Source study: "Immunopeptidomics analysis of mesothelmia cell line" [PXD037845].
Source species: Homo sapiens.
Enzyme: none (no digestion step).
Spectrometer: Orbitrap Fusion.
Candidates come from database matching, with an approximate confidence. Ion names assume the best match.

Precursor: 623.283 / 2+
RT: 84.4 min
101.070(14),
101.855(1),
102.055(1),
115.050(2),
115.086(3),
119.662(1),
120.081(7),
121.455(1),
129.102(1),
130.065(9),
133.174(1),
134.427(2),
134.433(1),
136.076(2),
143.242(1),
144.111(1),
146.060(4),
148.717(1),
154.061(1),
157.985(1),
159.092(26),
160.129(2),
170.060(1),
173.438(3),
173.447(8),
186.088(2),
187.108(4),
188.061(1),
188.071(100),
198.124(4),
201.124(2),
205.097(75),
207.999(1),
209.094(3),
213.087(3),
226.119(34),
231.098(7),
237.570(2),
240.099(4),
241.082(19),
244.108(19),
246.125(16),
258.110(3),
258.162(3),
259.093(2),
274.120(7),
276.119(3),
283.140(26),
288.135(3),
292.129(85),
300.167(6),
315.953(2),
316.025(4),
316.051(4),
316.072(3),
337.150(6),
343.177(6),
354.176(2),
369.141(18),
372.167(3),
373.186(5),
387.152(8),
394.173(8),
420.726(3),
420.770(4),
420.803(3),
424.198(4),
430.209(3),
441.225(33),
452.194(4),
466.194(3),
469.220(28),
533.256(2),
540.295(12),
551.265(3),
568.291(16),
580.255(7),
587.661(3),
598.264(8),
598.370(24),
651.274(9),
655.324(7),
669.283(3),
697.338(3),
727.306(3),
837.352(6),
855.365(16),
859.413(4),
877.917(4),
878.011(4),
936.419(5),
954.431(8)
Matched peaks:
205.097,y_1
292.129,y_2
859.413,y_7
259.093,b_2
387.152,b_3
669.283,b_6
855.365,b_7
954.431,b_8
274.120,y_2-H2O
373.186,y_3-H2O
241.082,b_2-H2O
369.141,b_3-H2O
466.194,b_4-H2O
651.274,b_6-H2O
837.352,b_7-H2O
936.419,b_8-H2O
102.055,a_1
231.098,a_2
283.140,PQG internal
343.177,GWV internal
354.176,QPQ internal
372.167,QGW internal
430.209,GWVS internal
469.220,PQGW internal
568.291,PQGWV internal
655.324,PQGWVS internal
101.070,immonium Q
159.092,immonium W
Top candidate: EEQPQGWVSW (0.99)
Monoisotopic mass: 1244.5462 Da | Share of listed intensity explained: 50% | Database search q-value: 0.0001 | Taxon: Homo sapiens | Neutral mass: 1244.551 Da | Order not shown by the fragments: P4-G6